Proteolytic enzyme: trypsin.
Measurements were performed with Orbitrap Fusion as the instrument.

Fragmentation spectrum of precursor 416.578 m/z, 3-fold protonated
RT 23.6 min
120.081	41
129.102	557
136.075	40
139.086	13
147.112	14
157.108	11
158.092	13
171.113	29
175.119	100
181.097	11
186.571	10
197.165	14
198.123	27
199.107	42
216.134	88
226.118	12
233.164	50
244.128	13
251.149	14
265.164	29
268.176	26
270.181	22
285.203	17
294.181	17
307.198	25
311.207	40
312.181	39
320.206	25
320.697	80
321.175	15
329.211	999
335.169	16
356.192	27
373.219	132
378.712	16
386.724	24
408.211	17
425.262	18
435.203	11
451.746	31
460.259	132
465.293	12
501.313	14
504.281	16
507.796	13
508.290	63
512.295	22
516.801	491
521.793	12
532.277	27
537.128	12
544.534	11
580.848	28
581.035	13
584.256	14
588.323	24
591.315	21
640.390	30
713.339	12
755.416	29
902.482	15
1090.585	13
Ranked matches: {"SKLFDKRPTR": 0.99}
Mods: none
Formula: C55H94N18O15
Cleavages seen: 8 of 9
Measured neutral mass: 1246.712 Da
Matched peaks: [(329.211, "y_5²⁺"), (516.801, "y_8²⁺"), (460.259, "y_7²⁺"), (373.219, "y_3"), (175.119, "y_1"), (216.134, "b_2"), (320.697, "y_5-NH3²⁺"), (508.290, "y_8-NH3²⁺"), (199.107, "b_2-NH3"), (120.081, "immonium F"), (311.207, "b_3-H2O"), (451.746, "y_7-NH3²⁺"), (640.390, "y_5-NH3"), (265.164, "y_4²⁺"), (755.416, "y_6-NH3"), (580.848, "y_9²⁺"), (198.123, "b_2-H2O"), (356.192, "y_3-NH3"), (320.206, "y_5-H2O²⁺"), (386.724, "y_6²⁺"), (512.295, "y_4-NH3"), (591.315, "b_5"), (285.203, "internal KR"), (504.281, "internal KLFD"), (902.482, "y_7-NH3"), (244.128, "internal DK"), (507.796, "y_8-H2O²⁺"), (158.092, "y_1-NH3"), (157.108, "y_1-H2O")]